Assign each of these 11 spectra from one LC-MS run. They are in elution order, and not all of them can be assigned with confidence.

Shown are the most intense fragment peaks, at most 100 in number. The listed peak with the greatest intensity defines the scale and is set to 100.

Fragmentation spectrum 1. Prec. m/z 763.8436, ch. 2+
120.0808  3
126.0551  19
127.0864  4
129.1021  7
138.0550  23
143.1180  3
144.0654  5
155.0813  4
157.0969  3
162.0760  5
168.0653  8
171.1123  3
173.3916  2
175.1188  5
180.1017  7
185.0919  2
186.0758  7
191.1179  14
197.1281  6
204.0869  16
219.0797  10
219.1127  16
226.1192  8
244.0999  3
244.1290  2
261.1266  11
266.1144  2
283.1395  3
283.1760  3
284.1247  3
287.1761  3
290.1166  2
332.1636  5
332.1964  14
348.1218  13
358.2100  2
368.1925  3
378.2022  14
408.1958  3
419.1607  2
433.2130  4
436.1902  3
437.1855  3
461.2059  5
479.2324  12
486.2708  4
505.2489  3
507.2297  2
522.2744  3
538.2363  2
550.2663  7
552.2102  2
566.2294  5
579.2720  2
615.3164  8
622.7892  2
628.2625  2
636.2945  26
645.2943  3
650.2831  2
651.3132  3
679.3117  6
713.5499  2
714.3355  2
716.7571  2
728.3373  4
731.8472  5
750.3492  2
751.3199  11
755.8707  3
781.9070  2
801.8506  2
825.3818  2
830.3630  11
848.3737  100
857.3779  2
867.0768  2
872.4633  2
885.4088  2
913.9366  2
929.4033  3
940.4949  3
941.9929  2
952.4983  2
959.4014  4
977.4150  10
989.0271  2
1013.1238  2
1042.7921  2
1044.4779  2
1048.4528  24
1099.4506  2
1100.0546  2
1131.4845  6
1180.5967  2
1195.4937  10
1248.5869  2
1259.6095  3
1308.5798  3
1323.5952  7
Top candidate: AFIM[+15.9949]AEPDGSN[+203.0794]R
Conf.: leaning
Close rivals: AFIM[+15.9949]AEPDGS[+203.0794]NR - doubtful
Observed mass: 1525.673 Da
Fragment ions (first sequence): {"immonium F": 120.0808, "y1": 175.1188, "a2": 191.1179, "int. M[+15.9949]A": 219.0797, "b2": 219.1127, "int. IM[+15.9949]": 261.1266, "int. IM[+15.9949]A": 332.1636, "b3": 332.1964, "int. M[+15.9949]AE": 348.1218, "int. FIM[+15.9949]": 408.1958, "int. IM[+15.9949]AE": 461.2059, "b4": 479.2324, "b5-CH4SO": 486.2708, "a5": 522.2744, "b5": 550.2663, "y3": 579.2720, "b6-CH4SO": 615.3164, "y4": 636.2945, "a6": 651.3132, "b6": 679.3117, "prec-CH4SO 2+": 731.8472, "y5": 751.3199, "y6-H2O": 830.3630, "y6": 848.3737, "y7-H2O": 959.4014, "y7": 977.4150, "y8": 1048.4528, "y9-CH4SO": 1131.4845, "y9": 1195.4937, "y10": 1308.5798}

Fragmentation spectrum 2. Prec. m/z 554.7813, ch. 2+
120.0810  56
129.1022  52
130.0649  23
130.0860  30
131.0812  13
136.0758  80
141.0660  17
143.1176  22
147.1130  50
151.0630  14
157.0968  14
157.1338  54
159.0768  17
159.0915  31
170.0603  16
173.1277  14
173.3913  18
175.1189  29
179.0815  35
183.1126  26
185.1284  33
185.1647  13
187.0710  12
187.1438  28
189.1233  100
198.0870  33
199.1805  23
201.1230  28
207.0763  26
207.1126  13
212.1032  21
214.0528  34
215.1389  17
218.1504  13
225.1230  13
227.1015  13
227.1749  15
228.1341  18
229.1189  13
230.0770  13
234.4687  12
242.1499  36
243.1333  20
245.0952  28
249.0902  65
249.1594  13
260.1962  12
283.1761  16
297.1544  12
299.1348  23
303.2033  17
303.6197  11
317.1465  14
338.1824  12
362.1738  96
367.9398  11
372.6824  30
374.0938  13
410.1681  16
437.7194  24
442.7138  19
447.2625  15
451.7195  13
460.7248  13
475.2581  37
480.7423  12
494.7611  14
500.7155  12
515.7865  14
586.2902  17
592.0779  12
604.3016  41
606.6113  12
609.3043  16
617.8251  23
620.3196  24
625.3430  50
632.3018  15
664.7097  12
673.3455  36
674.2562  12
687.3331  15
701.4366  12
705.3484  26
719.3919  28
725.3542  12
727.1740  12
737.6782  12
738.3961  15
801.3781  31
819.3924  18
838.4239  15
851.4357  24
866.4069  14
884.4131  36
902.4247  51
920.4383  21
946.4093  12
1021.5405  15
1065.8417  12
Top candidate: TM[+15.9949]LLETGGTIG
Conf.: tentative
Close rivals: TM[+15.9949]LLETGGTLG - tentative
Observed mass: 1107.548 Da
Fragment ions (first sequence): {"y2": 189.1233, "b2": 249.0902, "int. TGGT": 317.1465, "b3": 362.1738, "a4": 447.2625, "b4": 475.2581, "b5-H2O": 586.2902, "b5": 604.3016, "b6-H2O": 687.3331, "b6": 705.3484, "b8-H2O": 801.3781, "b8": 819.3924, "b9-H2O": 902.4247, "b9": 920.4383}

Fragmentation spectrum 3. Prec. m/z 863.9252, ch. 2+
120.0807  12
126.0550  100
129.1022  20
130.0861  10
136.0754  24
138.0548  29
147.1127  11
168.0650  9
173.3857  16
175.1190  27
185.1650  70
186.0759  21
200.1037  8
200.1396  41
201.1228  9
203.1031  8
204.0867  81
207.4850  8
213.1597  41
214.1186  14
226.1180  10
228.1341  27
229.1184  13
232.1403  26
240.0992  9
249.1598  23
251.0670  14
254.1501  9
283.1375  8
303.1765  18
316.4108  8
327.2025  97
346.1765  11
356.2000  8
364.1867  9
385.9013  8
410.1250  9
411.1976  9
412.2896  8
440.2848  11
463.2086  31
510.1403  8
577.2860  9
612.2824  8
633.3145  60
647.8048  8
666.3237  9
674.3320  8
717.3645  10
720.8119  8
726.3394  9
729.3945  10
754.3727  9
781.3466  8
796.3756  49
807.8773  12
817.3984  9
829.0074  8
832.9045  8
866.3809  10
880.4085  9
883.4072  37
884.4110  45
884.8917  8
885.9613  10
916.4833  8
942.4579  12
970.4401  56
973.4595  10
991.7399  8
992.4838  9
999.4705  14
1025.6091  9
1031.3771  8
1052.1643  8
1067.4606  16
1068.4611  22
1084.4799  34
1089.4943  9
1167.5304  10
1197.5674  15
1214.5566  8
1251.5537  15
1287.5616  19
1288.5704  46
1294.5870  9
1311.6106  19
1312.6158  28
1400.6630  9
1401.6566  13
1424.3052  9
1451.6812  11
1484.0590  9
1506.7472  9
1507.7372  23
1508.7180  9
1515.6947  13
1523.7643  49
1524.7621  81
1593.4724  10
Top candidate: LVNLN[+203.0794]SSYGLC[+57.0215]AGR
Conf.: leaning
Close rivals: LVN[+203.0794]LNSSYGLC[+57.0215]AGR - doubtful
Observed mass: 1725.836 Da
Fragment ions (first sequence): {"immonium Y": 136.0754, "y1": 175.1190, "a2": 185.1650, "b2": 213.1597, "y2": 232.1403, "y3": 303.1765, "b3": 327.2025, "a4": 412.2896, "b4": 440.2848, "y4": 463.2086, "y6": 633.3145, "y7": 796.3756, "y8-NH3": 866.3809, "y8": 883.4072, "y9": 970.4401, "y10": 1287.5616}

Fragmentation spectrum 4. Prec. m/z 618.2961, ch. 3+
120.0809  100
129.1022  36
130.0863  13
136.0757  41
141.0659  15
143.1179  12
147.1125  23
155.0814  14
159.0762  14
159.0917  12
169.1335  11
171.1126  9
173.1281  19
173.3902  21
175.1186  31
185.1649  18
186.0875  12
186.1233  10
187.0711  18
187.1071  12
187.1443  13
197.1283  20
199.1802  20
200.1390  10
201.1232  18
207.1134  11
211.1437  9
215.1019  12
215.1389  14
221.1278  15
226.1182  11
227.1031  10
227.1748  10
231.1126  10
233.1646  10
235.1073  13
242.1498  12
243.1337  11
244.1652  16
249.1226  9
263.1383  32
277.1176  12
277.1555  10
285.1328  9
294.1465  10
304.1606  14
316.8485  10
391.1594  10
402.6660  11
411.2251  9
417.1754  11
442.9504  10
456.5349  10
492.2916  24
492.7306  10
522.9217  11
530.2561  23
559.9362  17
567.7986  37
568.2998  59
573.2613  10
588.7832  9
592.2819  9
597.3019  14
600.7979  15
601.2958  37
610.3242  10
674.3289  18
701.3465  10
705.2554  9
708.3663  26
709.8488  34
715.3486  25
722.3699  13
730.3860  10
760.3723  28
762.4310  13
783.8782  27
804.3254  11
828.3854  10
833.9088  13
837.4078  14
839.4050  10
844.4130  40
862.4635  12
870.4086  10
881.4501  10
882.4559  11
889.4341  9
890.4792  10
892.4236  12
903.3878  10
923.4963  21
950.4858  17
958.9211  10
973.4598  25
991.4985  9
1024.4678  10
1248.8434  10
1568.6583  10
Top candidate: ASQHGSDVVIETDFGLR with a sodium ion in place of a proton (+21.982 Da) (unlocalised)
Conf.: fairly confident
Close rivals: none
Observed mass: 1851.866 Da
Fragment ions: {"immonium F": 120.0809, "b2-H2O": 141.0659, "b2": 159.0762, "y1": 175.1186, "y5 2+": 304.1606, "b8 2+": 402.6660, "y4": 492.2916, "y14 3+": 522.9217, "b11 2+": 573.2613, "b7": 705.2554, "y6": 708.3663, "y13 2+": 715.3486, "y14 2+": 783.8782, "b8": 804.3254, "y7": 837.4078, "b9": 903.3878, "y8": 950.4858}

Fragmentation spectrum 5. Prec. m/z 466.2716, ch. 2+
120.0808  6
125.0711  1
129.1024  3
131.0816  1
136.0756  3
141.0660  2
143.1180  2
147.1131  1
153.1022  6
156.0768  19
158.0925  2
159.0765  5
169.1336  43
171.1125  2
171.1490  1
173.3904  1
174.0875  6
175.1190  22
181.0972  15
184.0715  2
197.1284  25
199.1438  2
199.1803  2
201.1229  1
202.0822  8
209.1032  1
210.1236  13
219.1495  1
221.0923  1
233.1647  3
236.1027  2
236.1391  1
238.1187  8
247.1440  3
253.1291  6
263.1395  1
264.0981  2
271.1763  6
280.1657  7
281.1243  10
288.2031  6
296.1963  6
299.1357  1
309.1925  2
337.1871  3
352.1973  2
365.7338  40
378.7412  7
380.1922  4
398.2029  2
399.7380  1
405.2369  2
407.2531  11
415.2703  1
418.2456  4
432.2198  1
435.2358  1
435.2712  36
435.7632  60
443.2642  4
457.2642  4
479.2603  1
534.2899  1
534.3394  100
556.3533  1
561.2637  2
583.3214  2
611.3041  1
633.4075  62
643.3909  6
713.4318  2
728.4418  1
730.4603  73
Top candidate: [+43.0058]-GTPVVFIR
Conf.: leaning
Close rivals: none
Observed mass: 930.529 Da
Fragment ions: {"immonium F": 120.0808, "y1-NH3": 158.0925, "int. PV-CO": 169.1336, "int. VV-CO": 171.1490, "a2": 174.0875, "y1": 175.1190, "b2-H2O": 184.0715, "int. PV": 197.1284, "int. VV": 199.1438, "b2": 202.0822, "int. VF-CO": 219.1495, "int. VF": 247.1440, "y2-NH3": 271.1763, "b3-H2O": 281.1243, "y2": 288.2031, "int. PVV": 296.1963, "b3": 299.1357, "y6 2+": 365.7338, "b4-H2O": 380.1922, "b4": 398.2029, "y7-H2O 2+": 407.2531, "y3-NH3": 418.2456, "y3": 435.2712, "int. PVVF": 443.2642, "prec-H2O 2+": 457.2642, "b5-H2O": 479.2603, "y4": 534.3394, "int. PVVFI": 556.3533, "y5": 633.4075, "y6-NH3": 713.4318, "y6": 730.4603}

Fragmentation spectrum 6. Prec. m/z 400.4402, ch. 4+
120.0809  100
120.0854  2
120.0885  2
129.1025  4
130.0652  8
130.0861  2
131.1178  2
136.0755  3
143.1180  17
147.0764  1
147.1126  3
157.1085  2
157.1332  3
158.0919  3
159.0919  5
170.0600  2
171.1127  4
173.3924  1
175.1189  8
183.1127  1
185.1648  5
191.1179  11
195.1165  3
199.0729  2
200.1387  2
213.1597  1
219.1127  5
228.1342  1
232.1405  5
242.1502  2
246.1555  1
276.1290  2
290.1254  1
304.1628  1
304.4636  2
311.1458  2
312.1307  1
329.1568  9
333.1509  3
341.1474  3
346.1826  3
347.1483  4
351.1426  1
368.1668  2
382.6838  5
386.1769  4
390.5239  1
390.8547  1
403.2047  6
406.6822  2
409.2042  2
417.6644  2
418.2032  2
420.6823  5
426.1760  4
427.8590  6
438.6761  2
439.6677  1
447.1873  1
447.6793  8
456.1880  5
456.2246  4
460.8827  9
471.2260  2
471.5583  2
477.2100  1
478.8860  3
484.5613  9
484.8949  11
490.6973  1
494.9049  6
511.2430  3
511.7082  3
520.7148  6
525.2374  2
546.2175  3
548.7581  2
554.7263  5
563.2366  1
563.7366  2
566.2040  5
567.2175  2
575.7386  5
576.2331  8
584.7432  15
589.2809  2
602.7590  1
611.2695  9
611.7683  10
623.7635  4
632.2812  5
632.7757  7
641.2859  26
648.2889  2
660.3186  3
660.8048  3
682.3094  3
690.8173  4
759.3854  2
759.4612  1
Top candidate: FAVLQENVAWGNGR plus a calcium ion in place of two protons (+37.947 Da), site not determined
Conf.: fairly confident
Close rivals: none
Observed mass: 1597.732 Da
Fragment ions: {"immonium F": 120.0809, "int. AV-CO": 143.1180, "y1-H2O": 157.1085, "y1-NH3": 158.0919, "immonium W": 159.0919, "int. AV": 171.1127, "y1": 175.1189, "int. VL-CO": 185.1648, "a2": 191.1179, "int. VL": 213.1597, "b2": 219.1127, "y2": 232.1405, "int. LQ": 242.1502, "y3-NH3": 329.1568, "y3": 346.1826, "y4-NH3": 386.1769, "y4": 403.2047, "y9-H2O 2+": 511.7082, "y9 2+": 520.7148, "y10-H2O 2+": 575.7386, "y10-NH3 2+": 576.2331, "y10 2+": 584.7432, "y5": 589.2809, "y11-H2O 2+": 632.2812, "y11-NH3 2+": 632.7757, "y11 2+": 641.2859, "y6": 660.3186, "y12-NH3 2+": 682.3094, "y12 2+": 690.8173, "y7": 759.3854}

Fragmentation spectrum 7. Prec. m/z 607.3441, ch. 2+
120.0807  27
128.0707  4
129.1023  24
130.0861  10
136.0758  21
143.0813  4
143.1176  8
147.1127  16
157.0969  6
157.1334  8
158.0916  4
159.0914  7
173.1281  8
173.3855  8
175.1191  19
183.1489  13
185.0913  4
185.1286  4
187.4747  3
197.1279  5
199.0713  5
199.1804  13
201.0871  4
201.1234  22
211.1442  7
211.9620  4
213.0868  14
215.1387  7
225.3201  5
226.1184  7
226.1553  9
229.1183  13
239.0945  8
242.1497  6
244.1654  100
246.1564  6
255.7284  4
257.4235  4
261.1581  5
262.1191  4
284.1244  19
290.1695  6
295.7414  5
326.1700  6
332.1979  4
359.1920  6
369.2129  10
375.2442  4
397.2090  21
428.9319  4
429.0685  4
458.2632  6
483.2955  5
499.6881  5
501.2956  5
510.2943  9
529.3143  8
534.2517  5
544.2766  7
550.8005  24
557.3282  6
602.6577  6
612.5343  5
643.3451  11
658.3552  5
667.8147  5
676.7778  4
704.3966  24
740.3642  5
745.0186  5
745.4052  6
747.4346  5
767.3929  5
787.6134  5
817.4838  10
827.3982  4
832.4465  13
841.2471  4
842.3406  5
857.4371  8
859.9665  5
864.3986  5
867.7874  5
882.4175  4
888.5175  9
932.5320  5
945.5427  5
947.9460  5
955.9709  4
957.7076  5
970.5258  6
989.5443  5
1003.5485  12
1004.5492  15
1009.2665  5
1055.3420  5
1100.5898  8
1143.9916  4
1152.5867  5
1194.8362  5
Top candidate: VPEAIFVVDPK
Conf.: confident
Close rivals: none
Precursor error: -1.5 ppm
Backbone bonds with an ion: 9 of 10
Observed mass: 1212.674 Da
Fragment ions: {"immonium F": 120.0807, "y1-H2O": 129.1023, "y1-NH3": 130.0861, "y1": 147.1127, "b2": 197.1279, "y2-H2O": 226.1553, "y2": 244.1654, "b3": 326.1700, "int. AIF": 332.1979, "y3": 359.1920, "a4": 369.2129, "b4": 397.2090, "y4": 458.2632, "b5": 510.2943, "y5": 557.3282, "y6": 704.3966, "y7": 817.4838, "y8": 888.5175, "b9": 970.5258}

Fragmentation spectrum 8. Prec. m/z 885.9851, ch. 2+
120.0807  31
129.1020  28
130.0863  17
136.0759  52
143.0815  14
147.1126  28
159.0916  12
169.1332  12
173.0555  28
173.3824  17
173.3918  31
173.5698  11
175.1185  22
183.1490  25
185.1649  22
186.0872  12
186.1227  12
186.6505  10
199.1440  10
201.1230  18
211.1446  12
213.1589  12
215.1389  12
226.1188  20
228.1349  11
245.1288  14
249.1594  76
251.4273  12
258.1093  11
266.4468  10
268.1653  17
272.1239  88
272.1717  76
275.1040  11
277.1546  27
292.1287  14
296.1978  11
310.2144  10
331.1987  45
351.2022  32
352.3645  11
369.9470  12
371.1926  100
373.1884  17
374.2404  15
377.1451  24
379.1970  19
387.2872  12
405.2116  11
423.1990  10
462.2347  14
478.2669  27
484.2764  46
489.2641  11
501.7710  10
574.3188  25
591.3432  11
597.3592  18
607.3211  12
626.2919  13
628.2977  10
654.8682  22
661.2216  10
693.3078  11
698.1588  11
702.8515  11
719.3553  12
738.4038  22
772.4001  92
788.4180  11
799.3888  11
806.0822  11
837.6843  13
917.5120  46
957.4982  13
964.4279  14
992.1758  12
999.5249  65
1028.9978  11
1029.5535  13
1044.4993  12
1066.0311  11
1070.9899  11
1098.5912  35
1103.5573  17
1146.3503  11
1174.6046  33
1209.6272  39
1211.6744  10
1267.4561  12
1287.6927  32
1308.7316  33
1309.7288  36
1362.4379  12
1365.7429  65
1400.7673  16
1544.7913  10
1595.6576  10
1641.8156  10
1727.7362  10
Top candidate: [+43.0058]-EVVLLEQPFVKDPSK
Conf.: fairly confident
Close rivals: none
Precursor error: -0.4 ppm
Backbone bonds with an ion: 10 of 14
Observed mass: 1769.956 Da
Fragment ions: {"immonium F": 120.0807, "y1-H2O": 129.1020, "y1-NH3": 130.0863, "y1": 147.1126, "b1": 173.0555, "b2": 272.1239, "y3": 331.1987, "b3": 371.1926, "int. QPF": 373.1884, "b4": 484.2764, "y5": 574.3188, "b5": 597.3592, "b11-NH3 2+": 654.8682, "y8": 917.5120, "b9": 1098.5912, "y10": 1174.6046, "y11": 1287.6927, "y12": 1400.7673}

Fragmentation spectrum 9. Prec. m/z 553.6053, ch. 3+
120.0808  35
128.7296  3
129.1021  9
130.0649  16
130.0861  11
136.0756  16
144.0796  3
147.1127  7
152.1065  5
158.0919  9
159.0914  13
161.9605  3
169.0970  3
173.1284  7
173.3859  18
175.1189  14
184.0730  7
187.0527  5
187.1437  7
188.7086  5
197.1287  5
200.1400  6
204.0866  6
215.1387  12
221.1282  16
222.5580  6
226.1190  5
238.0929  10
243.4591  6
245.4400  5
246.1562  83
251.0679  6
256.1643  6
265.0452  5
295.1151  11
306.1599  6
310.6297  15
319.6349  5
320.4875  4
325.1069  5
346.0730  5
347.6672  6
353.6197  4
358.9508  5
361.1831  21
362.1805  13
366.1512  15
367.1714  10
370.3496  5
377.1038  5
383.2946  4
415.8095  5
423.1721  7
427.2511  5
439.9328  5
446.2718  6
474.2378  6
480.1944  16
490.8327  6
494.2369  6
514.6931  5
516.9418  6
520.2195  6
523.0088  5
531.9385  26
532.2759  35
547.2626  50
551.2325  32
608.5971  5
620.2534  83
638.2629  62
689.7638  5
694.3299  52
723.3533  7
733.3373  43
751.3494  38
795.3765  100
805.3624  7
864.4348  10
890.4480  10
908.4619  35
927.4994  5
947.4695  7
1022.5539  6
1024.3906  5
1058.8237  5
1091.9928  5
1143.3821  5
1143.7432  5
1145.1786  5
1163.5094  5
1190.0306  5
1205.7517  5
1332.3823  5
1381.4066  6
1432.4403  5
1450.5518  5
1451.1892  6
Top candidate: [+43.0058]-GHGAGGASILTFWDAR
Conf.: leaning
Close rivals: none
Observed mass: 1657.794 Da
Fragment ions: {"immonium F": 120.0808, "y1-NH3": 158.0919, "immonium W": 159.0914, "y1": 175.1189, "int. LT-CO": 187.1437, "int. LT-H2O": 197.1287, "int. LT": 215.1387, "b2": 238.0929, "y2": 246.1562, "b3": 295.1151, "b8-H2O 2+": 310.6297, "b8 2+": 319.6349, "y5 2+": 347.6672, "y3": 361.1831, "b4": 366.1512, "b9-H2O 2+": 367.1714, "b5": 423.1721, "b11-H2O 2+": 474.2378, "b6": 480.1944, "int. FWDA": 520.2195, "y4": 547.2626, "b7": 551.2325, "b8-H2O": 620.2534, "b8": 638.2629, "y5": 694.3299, "a9": 723.3533, "b9-H2O": 733.3373, "b9": 751.3494, "y6": 795.3765, "b10": 864.4348, "y7-H2O": 890.4480, "y7": 908.4619, "b11-H2O": 947.4695}

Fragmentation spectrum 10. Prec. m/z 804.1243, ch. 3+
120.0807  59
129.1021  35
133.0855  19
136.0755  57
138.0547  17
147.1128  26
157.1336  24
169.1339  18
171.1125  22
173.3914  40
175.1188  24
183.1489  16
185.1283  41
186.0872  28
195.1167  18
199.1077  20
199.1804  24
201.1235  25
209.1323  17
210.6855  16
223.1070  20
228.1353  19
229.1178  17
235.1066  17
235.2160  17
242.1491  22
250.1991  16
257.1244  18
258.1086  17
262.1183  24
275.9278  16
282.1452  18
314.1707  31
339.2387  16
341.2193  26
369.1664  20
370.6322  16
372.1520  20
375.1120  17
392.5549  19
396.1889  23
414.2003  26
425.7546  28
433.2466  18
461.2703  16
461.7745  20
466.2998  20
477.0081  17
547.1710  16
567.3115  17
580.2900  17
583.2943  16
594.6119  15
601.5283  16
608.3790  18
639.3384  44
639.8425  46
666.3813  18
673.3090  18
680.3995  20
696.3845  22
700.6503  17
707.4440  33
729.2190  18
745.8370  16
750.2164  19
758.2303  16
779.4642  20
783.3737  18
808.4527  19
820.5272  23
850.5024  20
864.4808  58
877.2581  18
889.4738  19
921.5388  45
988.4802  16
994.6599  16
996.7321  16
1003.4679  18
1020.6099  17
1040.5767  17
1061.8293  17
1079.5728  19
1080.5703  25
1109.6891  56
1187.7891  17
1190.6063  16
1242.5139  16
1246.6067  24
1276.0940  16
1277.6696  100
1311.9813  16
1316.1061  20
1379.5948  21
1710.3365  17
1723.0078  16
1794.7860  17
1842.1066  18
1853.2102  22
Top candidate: IAEPIGVVAAVIPTTNPTSTAIFK
Conf.: fairly confident
Close rivals: none
Precursor error: -0.3 ppm
Backbone bonds with an ion: 12 of 23
Observed mass: 2409.351 Da
Fragment ions: {"immonium F": 120.0807, "y1-H2O": 129.1021, "y1": 147.1128, "a2": 157.1336, "b2": 185.1283, "int. VAA": 242.1491, "b3": 314.1707, "int. VVAA": 341.2193, "int. PTTN": 414.2003, "int. TAIF": 433.2466, "y4-NH3": 461.2703, "int. PIGVV": 466.2998, "y12 2+": 639.3384, "y12 2+ 13C": 639.8425, "y6": 666.3813, "b7": 680.3995, "b8": 779.4642, "b9": 850.5024, "y8": 864.4808, "b10": 921.5388, "b11": 1020.6099, "y10": 1079.5728, "y10 13C": 1080.5703, "y12": 1277.6696}

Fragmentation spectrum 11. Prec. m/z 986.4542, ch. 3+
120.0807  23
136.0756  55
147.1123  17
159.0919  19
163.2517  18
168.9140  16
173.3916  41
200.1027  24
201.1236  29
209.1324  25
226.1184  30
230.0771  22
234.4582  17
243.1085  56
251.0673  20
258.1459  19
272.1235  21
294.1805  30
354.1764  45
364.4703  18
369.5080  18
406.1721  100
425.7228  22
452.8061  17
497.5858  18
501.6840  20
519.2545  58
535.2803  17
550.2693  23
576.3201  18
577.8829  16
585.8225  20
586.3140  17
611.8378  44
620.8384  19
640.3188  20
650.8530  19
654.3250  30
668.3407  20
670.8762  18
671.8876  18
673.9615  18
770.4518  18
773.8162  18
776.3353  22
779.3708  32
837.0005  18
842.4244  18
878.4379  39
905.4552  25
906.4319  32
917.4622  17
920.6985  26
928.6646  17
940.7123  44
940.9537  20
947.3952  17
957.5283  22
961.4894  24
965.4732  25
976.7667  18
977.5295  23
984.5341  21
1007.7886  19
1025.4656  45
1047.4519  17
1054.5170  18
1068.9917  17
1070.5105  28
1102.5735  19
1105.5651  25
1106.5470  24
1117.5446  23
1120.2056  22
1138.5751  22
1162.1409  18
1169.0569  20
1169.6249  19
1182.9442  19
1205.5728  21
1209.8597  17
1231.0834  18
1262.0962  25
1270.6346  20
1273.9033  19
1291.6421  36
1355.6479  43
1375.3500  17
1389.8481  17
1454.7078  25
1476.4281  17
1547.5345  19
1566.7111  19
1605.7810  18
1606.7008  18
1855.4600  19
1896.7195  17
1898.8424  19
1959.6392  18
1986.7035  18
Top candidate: VGDYDASLGTM[+15.9949]LLETGGTIGQADSSWFK, carrying a sodium ion in place of a proton (+21.982 Da) at an undetermined site
Conf.: tentative
Close rivals: none
Observed mass: 2956.341 Da
Fragment ions: {"immonium F": 120.0807, "immonium Y": 136.0756, "y1": 147.1123, "immonium W": 159.0919, "b3": 272.1235, "y2": 294.1805, "y4-NH3": 550.2693, "y5": 654.3250, "y9": 1025.4656, "y20 2+": 1068.9917, "y22 2+": 1169.0569, "y24 2+": 1262.0962, "y14": 1454.7078}

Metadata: Label-free metaproteomics of stool microbes from healthy volunteers and ulcerative colitis patients, run in parallel with 16S rRNA sequencing, to find proteins differing between the groups. A subset of samples was also enriched with a biotinylated fluorophosphonate probe to profile active serine hydrolases. Fecal microbes isolated by differential centrifugation; triflic acid protein extraction, reduction, alkylation, trypsin digestion (or FP-probe streptavidin enrichment); C18 desalting; 4 h nano C18 gradient; Orbitrap Fusion DDA, MS1 120K, MS2 30K. Recorded for this sample: organism: human gut microbiota; material: fecal microbes (stool). Digestion protease: trypsin. For these measurements the instrument was Orbitrap Fusion and fragmentation was done by HCD.